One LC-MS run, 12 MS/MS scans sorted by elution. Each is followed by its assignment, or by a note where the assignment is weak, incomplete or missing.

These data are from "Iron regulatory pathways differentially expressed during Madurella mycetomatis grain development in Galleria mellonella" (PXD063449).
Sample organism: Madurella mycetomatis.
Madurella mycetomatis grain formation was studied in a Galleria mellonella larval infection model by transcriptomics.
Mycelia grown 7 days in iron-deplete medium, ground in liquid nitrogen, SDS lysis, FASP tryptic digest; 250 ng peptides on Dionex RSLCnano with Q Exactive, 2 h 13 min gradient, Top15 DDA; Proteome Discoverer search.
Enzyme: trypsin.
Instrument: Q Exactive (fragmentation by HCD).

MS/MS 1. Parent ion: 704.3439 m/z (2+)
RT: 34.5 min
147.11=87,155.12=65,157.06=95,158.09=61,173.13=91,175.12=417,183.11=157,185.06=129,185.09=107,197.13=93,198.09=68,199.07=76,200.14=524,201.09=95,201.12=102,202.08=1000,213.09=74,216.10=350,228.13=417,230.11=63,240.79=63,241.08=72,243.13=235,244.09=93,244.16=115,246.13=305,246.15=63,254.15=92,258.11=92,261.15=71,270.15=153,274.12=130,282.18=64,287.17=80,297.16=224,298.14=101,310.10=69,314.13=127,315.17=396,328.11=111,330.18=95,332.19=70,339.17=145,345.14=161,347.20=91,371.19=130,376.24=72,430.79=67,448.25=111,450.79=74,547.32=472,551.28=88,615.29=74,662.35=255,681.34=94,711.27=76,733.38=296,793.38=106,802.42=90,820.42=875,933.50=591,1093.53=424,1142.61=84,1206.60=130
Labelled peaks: y1-NH3+ (158.09); int(LS-CO) (173.13); y1+ (175.12); int(LS-H2O) (183.11); b2-NH3+ (185.06); int(NL-CO) (200.14); int(LS) (201.12); b2+ (202.08); int(NL) (228.13); a3+ (287.17); b3-H2O+ (297.16); b3-NH3+ (298.14); b3+ (315.17); y3-NH3+ (330.18); y3+ (347.20); y4+ (448.25); y5+ (547.32); y6+ (662.35); y7+ (733.38); y8+ (820.42); y9+ (933.50); y10+ (1093.53); y11+ (1206.60)
Potential peptides: {"SNLC[+57.0215]LSADVTTAR": 0.90}

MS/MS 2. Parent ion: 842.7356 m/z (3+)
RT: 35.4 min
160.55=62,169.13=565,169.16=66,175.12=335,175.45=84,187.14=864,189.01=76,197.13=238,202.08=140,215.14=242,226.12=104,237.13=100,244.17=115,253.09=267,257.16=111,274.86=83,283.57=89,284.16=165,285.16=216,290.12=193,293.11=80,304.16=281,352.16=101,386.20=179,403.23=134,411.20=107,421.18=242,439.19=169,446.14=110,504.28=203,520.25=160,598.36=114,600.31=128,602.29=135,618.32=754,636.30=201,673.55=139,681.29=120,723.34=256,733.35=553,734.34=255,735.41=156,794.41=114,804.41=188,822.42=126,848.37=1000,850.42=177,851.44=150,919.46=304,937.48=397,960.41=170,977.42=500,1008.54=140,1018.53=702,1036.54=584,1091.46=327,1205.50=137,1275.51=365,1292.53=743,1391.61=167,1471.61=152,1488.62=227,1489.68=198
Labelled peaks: y1+ (175.12); a2+ (187.14); b2-H2O+ (197.13); int(SN) (202.08); b2+ (215.14); int(VH) (237.13); a3+ (244.17); int(HD) (253.09); int(SVP) (284.16); y2+ (304.16); int(VHD) (352.16); b4+ (386.20); y3+ (403.23); int(VHDS) (439.19); y4+ (504.28); b6+ (598.36); y5-H2O+ (600.31); y5+ (618.32); y6+ (733.35); b7+ (735.41); y7+ (848.37); b9-H2O+ (919.46); b9+ (937.48); y8+ (977.42); a10+ (1008.54); b10-H2O+ (1018.53); b10+ (1036.54); y9+ (1091.46); y10+ (1205.50); y11-NH3+ (1275.51); y11+ (1292.53); y12+ (1391.61); y13-NH3+ (1471.61)
Potential peptides: {"TIGNIVHDSVPVSNNEDDNTVER picked at isotope +2": 0.99}

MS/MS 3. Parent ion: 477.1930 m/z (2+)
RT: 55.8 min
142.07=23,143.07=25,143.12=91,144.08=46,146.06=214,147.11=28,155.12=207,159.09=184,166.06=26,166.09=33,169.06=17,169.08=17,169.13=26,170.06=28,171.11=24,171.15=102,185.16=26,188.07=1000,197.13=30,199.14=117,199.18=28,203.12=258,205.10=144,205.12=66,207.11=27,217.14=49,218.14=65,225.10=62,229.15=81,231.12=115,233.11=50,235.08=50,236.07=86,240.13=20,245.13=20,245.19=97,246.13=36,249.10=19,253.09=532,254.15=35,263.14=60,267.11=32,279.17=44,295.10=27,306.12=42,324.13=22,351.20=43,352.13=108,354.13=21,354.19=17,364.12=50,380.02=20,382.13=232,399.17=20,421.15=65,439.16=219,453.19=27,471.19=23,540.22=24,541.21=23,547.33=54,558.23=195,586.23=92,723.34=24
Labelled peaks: imm(W) (159.09); y1+ (205.10); a2+ (225.10); b2-H2O+ (235.08); b2+ (253.09); int(HEG-H2O) (306.12); int(HEG) (324.13); b3-H2O+ (364.12); b3+ (382.13); b4-H2O+ (421.15); b4+ (439.16); int(HEGF) (471.19); a5+ (558.23); b5+ (586.23)
Potential peptides: {"DHEGFYW": 0.95}

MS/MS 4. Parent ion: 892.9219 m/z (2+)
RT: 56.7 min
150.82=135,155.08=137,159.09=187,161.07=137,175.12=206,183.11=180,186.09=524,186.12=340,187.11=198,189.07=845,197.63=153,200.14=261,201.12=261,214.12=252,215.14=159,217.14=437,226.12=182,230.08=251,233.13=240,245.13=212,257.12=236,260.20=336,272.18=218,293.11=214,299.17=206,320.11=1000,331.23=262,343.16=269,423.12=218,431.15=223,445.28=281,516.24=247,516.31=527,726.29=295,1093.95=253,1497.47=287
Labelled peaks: a2+ (161.07); b2+ (189.07); int(ANA) (257.12); y2+ (260.20); int(IAN) (299.17); b3+ (320.11); y3+ (331.23); int(NDI) (343.16); int(NSND) (431.15); y4+ (445.28); y5+ (516.31)
Potential peptides: {"MGMLYENSNDIANAIK picked at isotope +1": 0.90}

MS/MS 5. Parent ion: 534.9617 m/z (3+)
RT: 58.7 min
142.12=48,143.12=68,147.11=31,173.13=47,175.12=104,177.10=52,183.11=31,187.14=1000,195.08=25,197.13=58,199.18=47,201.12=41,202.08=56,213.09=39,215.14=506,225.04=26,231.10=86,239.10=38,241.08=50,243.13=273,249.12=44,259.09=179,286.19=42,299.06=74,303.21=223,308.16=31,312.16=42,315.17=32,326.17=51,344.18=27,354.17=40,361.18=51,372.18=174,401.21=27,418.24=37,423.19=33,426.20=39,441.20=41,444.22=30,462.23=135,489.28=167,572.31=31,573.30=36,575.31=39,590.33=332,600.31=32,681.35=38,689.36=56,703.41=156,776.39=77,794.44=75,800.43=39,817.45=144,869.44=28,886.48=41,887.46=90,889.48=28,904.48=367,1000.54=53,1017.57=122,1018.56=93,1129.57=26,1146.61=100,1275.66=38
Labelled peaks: y1+ (147.11); int(LS-CO) (173.13); int(LS-H2O) (183.11); a2+ (187.14); b2-H2O+ (197.13); int(LS) (201.12); int(SN) (202.08); b2+ (215.14); int(EE-CO) (231.10); int(EE-H2O) (241.08); int(IE) (243.13); int(EE) (259.09); y2-NH3+ (286.19); y2+ (303.21); int(LSN) (315.17); int(IEE-H2O) (354.17); int(IEE) (372.18); y3-NH3+ (401.21); y3+ (418.24); int(TADR) (444.22); y4+ (489.28); y5-H2O+ (572.31); y5-NH3+ (573.30); y5+ (590.33); y6+ (703.41); y7-NH3+ (800.43); y7+ (817.45); y8-H2O+ (886.48); y8-NH3+ (887.46); y8+ (904.48); y9-NH3+ (1000.54); y9+ (1017.57); y10+ (1146.61); y11+ (1275.66)
Potential peptides: {"TLIEELSNLTADRK": 0.99}

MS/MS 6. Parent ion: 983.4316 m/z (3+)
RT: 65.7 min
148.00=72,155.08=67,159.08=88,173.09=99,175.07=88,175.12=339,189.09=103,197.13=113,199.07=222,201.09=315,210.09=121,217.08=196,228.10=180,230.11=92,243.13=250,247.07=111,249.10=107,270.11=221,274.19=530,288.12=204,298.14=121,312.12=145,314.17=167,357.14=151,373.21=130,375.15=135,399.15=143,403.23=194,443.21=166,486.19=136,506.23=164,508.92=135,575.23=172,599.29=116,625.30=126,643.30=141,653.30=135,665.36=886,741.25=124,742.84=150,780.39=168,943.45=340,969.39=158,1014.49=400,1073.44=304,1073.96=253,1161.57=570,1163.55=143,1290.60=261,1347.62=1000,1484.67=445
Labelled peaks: b2+ (159.08); int(EA-CO) (173.09); int(SS) (175.07); y1+ (175.12); int(SE-CO) (189.09); int(SE-H2O) (199.07); int(EA) (201.09); int(SE) (217.08); b3-H2O+ (228.10); int(EL) (243.13); int(MD) (247.07); int(SEA-H2O) (270.11); y2+ (274.19); int(SEA) (288.12); int(AEL) (314.17); b4-H2O+ (357.14); b4+ (375.15); y3+ (403.23); int(EAEL) (443.21); b6+ (575.23); y5+ (665.36); y12++ (742.84); y6+ (780.39); y7+ (943.45); y8+ (1014.49); y18++ (1073.44); y9+ (1161.57); y10+ (1290.60); y11+ (1347.62); y12+ (1484.67)
Potential peptides: {"ASSEAELLGMDDDQHGEFAYDYVEVR picked at isotope +2": 0.99}

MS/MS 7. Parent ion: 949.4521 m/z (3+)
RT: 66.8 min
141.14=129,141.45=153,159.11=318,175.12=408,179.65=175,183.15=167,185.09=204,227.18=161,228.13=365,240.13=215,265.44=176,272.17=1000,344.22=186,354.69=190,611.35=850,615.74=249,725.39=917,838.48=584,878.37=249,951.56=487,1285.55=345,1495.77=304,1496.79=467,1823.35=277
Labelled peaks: a2+ (159.11); y1+ (175.12); int(PS) (185.09); int(LL) (227.18); int(VQ) (228.13); y2+ (272.17); y5+ (611.35); y6+ (725.39); y7+ (838.48); y8+ (951.56)
Potential peptides: {"SVSASSC[+57.0215]EGEVQEPSSC[+57.0215]LLLNPLEPR picked at isotope +1": 0.90}

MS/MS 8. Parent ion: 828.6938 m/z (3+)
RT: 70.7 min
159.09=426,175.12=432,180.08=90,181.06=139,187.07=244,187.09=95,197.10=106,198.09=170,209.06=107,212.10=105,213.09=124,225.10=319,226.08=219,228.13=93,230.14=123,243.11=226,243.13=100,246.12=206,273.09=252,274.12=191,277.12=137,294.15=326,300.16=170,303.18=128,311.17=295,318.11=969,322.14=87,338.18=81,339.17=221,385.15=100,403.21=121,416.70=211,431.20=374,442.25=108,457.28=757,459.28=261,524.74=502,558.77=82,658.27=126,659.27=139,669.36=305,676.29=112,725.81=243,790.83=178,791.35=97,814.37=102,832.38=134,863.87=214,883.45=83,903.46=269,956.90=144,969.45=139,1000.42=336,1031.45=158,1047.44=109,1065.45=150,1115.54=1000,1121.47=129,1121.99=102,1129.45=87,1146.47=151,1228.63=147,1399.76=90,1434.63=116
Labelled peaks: imm(W) (159.09); y1+ (175.12); b2-H2O+ (225.10); b2-NH3+ (226.08); y3++ (230.14); b2+ (243.11); b3-H2O+ (338.18); b3-NH3+ (339.17); y6++ (416.70); y3-NH3+ (442.25); y3+ (459.28); y8++ (524.74); y11++ (725.81); y6-H2O+ (814.37); y6+ (832.38); y13++ (863.87); y14++ (956.90); y15++ (1000.42); y8-NH3+ (1031.45); y17++ (1121.47); y9-NH3+ (1146.47)
Potential peptides: {"QNLESWFETWDTDEEDQRR": 0.99}

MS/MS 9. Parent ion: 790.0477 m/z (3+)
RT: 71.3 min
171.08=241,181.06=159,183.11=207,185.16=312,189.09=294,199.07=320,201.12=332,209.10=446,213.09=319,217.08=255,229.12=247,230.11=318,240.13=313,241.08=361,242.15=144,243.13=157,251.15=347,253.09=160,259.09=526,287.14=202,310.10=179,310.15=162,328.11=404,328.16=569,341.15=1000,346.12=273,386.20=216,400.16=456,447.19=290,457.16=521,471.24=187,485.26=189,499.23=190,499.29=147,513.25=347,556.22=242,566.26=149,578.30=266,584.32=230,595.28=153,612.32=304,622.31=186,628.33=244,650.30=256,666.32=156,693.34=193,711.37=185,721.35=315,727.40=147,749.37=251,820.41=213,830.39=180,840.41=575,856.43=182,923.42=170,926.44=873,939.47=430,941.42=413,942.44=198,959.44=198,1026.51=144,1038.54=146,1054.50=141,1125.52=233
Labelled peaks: a2+ (189.09); b2-H2O+ (199.07); b2+ (217.08); y3-H2O+ (310.15); b3-H2O+ (328.11); y3+ (328.16); b3+ (346.12); int(EKQ) (386.20); int(FDH) (400.16); b4-H2O+ (457.16); int(VFDH) (499.23); int(EKQL) (499.29); int(FDHL) (513.25); b5-H2O+ (556.22); y5+ (578.30); y6+ (693.34); y7+ (840.41); y8+ (939.47); b8-H2O+ (941.42); b8+ (959.44); y9+ (1038.54); b9-H2O+ (1054.50)
Potential peptides: {"ESEEVEKQLEEVVFDHLHAT": 0.90}

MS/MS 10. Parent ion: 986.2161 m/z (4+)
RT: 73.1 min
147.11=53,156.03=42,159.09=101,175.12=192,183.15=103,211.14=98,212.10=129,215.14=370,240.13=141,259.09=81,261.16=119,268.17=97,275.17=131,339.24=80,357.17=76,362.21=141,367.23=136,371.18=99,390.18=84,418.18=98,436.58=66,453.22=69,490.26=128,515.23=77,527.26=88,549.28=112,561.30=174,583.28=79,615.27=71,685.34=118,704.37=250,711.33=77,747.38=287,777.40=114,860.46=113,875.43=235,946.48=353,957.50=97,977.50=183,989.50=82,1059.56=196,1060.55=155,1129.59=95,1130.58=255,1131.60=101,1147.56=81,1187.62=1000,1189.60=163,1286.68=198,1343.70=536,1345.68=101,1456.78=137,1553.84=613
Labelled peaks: y1+ (147.11); imm(W) (159.09); a2+ (215.14); y3+ (261.16); y4+ (362.21); y5+ (490.26); int(PNSHI) (549.28); y6+ (561.30); y7+ (747.38); y8+ (860.46); y9+ (989.50); b10-H2O+ (1129.59); b10-H2O+ isotope (1130.58); b10+ (1147.56); y11+ (1189.60)
Potential peptides: {"EIPNSHILDQYTNENNPLAHEYGTAEEIWAQTGGK picked at isotope +2": 0.75, "EIPNSHILDQYTNEN[+0.9840]NPLAHEYGTAEEIWAQTGGK picked at isotope +1": 0.05, "something unlisted": 0.20}
Deamidation and a 13C precursor both add about 1 Da.

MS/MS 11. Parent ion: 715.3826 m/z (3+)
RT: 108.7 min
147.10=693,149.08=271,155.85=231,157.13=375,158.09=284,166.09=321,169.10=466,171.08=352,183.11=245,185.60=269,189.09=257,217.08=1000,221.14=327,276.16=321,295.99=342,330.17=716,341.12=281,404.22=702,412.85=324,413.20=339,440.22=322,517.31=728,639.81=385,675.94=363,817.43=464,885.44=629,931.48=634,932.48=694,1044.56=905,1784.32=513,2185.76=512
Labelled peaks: y1-NH3+ (158.09); a2+ (189.09); b2+ (217.08); b3+ (330.17); y3+ (404.22); y4+ (517.31); y6+ (817.43); y7+ (931.48); y7+ isotope (932.48); y8+ (1044.56)
Potential peptides: {"TDLLTDAGLTVLNNWLQTR": 0.90}

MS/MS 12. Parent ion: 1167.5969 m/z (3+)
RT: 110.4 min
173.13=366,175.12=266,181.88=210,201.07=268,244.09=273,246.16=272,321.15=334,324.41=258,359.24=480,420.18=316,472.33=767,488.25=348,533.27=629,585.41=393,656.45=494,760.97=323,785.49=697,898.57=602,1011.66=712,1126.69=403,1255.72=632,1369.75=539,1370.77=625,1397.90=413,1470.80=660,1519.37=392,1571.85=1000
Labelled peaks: y1+ (175.12); int(DQ) (244.09); y2+ (246.16); y3+ (359.24); y4+ (472.33); b6+ (533.27); y5+ (585.41); y6+ (656.45); y7+ (785.49); y8+ (898.57); y9+ (1011.66); y10+ (1126.69); y12+ (1369.75); y13+ (1470.80); y14+ (1571.85)
Potential peptides: {"LAGGYALSYLDDEGDSVSITTDQDLLEAIIIAR picked at isotope +3": 0.90}